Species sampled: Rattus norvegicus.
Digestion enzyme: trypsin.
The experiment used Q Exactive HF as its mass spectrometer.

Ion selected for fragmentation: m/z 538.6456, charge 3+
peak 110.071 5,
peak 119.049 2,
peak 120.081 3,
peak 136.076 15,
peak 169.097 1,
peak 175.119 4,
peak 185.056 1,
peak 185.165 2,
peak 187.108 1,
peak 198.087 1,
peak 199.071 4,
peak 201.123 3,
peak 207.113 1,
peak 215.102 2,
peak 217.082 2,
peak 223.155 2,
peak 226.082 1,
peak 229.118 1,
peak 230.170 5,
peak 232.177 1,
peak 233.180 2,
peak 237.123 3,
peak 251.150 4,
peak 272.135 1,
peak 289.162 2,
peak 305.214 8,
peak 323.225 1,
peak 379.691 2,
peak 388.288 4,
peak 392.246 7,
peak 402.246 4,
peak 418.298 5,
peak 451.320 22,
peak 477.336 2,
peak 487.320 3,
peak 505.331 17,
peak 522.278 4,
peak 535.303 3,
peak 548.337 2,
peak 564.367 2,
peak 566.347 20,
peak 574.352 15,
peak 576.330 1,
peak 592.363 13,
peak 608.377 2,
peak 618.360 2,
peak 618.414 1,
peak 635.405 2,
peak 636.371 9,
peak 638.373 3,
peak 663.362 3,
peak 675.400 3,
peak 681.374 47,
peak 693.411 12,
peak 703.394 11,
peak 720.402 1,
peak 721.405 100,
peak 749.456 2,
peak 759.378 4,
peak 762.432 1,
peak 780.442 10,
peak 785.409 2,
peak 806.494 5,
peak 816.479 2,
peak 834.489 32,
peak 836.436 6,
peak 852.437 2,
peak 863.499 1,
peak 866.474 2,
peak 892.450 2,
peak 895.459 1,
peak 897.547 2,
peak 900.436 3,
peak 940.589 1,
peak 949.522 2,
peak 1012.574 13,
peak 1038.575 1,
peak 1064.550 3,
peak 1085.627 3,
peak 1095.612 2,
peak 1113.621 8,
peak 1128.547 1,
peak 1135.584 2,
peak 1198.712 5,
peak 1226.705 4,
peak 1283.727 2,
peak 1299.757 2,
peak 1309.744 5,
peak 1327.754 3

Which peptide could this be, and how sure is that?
{"(tmtpro)-SLSELVDDK(tmtpro)": "99%"}

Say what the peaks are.
internal VD-CO (187.108); internal SE-H2O (199.071); internal LS (201.123); internal VD (215.102); internal SE (217.082); intact tag (305.214); b(1) (392.246); y(1) (451.320); a(2) (477.336); b(2)-H2O (487.320); b(2) (505.331); y(2)-H2O (548.337); a(3) (564.367); y(2) (566.347); b(3)-H2O (574.352); b(3) (592.363); y(3)-H2O (663.362); y(3) (681.374); a(4) (693.411); b(4)-H2O (703.394); b(4) (721.405); y(4)-H2O (762.432); y(4) (780.442); a(5) (806.494); b(5)-H2O (816.479); b(5) (834.489)